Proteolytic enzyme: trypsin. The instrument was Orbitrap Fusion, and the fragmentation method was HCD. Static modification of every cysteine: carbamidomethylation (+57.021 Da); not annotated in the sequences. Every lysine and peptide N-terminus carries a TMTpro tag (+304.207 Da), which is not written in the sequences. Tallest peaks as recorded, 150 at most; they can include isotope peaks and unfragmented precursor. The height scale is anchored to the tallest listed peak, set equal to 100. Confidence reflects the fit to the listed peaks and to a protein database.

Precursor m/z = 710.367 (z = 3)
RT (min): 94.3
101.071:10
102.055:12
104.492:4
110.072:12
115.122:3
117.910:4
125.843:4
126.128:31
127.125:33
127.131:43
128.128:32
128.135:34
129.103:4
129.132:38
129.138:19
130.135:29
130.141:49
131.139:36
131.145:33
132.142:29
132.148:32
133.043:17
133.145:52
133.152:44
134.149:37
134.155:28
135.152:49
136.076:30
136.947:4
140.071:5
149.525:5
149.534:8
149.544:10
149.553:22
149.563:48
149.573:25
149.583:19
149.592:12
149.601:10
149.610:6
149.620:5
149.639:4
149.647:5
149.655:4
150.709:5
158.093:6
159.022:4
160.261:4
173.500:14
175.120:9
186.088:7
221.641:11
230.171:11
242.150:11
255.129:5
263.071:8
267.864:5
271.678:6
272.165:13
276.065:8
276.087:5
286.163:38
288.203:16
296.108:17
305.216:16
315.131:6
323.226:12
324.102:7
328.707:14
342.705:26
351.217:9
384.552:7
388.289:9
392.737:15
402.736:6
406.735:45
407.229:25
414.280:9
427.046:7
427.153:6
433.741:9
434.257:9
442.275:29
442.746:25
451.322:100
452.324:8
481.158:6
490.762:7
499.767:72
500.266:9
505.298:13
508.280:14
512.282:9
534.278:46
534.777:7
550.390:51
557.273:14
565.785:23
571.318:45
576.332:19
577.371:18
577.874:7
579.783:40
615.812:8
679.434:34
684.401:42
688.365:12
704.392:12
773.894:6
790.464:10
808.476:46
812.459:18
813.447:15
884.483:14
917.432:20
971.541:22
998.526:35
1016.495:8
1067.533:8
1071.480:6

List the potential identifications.
HELQ[Deamidated]ANCYEEVK, 95%

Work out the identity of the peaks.
102.055  imm E
110.072  imm H
126.128  reporter ion
127.125  reporter ion
127.131  reporter ion
128.128  reporter ion
128.135  reporter ion
129.132  reporter ion
129.138  reporter ion
130.135  reporter ion
130.141  reporter ion
131.139  reporter ion
131.145  reporter ion
132.142  reporter ion
132.148  reporter ion
133.043  imm C(cam)
133.145  reporter ion
133.152  reporter ion
134.149  reporter ion
134.155  reporter ion
135.152  reporter ion
136.076  imm Y
158.093  int(AN-CO)
186.088  int(AN)
221.641  b1 2+
286.163  b2 2+
296.108  int(CY-CO)
305.216  whole tag
315.131  int(Q[Deamidated]AN)
324.102  int(CY)
342.705  b3 2+
407.229  b4 2+
414.280  a1
433.741  b5-H2O 2+
442.275  b1
442.746  b5 2+
451.322  y1
452.324  y1 13C
490.762  b6-H2O 2+
499.767  b6 2+
500.266  b6 2+ 13C
550.390  y2
571.318  b2
579.783  b7 2+
679.434  y3
684.401  b3
790.464  y4-H2O
808.476  y4
813.447  b4
884.483  b5
971.541  y5
998.526  b6